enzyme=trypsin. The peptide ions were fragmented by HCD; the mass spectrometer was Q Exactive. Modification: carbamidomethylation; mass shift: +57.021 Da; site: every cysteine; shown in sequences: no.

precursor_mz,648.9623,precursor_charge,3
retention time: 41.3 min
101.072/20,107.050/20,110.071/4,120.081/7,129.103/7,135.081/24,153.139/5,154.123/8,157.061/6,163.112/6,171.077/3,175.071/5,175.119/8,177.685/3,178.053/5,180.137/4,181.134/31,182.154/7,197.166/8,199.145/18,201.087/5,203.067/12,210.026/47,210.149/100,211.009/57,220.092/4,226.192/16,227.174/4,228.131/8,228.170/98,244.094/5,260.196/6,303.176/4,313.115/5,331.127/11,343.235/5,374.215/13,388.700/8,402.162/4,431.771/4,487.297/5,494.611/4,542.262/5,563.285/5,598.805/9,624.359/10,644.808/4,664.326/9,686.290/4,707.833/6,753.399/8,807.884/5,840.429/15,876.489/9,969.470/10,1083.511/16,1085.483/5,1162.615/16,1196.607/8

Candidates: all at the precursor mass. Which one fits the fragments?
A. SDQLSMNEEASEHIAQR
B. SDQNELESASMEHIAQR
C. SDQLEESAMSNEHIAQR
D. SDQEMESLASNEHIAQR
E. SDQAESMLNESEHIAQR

Candidate E, SDQAESMLNESEHIAQR. A count of matched b and y ions gives 11 for A, 9 for B, 9 for C, 9 for D and 18 for E.

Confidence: 99%
Fragment ions: Imm-Q at 101.072, y9 at 1083.511, y7 at 840.429, y3 at 374.215, b2 at 203.067, b3 at 331.127, y5 at 624.359, y8 at 969.470, y11 2+ at 664.326, y10 2+ at 598.805, y6 at 753.399, y10 at 1196.607, y1 at 175.119, y12 2+ at 707.833, y9 2+ at 542.262, y4 at 487.297, a2 at 175.071, y14 2+ at 807.884, b3-H2O at 313.115, b4 at 402.162, Imm-H at 110.071, y2 at 303.176